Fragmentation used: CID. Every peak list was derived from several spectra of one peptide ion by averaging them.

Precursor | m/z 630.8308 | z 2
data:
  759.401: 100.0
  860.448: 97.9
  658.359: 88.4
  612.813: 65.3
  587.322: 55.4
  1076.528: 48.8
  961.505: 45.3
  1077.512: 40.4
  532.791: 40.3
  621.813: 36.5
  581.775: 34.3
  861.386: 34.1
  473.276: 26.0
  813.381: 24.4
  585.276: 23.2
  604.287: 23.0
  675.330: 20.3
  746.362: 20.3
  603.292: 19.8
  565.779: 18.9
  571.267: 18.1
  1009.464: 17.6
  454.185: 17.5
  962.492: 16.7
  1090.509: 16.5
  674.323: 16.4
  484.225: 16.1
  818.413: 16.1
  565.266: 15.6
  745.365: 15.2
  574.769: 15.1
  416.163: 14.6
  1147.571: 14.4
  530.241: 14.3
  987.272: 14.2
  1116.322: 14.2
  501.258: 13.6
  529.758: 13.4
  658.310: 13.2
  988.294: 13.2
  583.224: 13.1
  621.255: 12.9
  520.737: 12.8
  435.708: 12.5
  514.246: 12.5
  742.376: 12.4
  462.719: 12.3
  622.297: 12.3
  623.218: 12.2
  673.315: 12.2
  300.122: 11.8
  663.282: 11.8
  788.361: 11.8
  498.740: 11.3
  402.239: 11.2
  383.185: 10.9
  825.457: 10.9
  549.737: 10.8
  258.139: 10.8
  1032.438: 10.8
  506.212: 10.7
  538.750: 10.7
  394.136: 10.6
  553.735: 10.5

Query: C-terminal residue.
Arginine, written R.

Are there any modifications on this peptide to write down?
No reportable modification.

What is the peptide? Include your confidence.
{"IADTTTANAQVR": "99%"}

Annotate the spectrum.
| m/z | ion |
|---|---|
| 402.239 | y(3) |
| 473.276 | y(4) |
| 587.322 | y(5) |
| 658.359 | y(6) |
| 759.401 | y(7) |
| 860.448 | y(8) |
| 961.505 | y(9) |
| 1076.528 | y(10) |
| 538.750 | y(10)(2+) |
| 1147.571 | y(11) |
| 603.292 | b(6) |
| 674.323 | b(7) |
| 788.361 | b(8) |
| 742.376 | y(7)-17 |
| 529.758 | y(10)-18(2+) |
| 530.241 | y(10)-17(2+) |
| 565.266 | y(11)-18(2+) |
| 565.779 | y(11)-17(2+) |
| 383.185 | b(4)-18 |
| 484.225 | b(5)-18 |
| 585.276 | b(6)-18 |
| 621.813 | parent-18(2+) |
| 622.297 | parent-17(2+) |
| 962.492 | y(9) M+1 |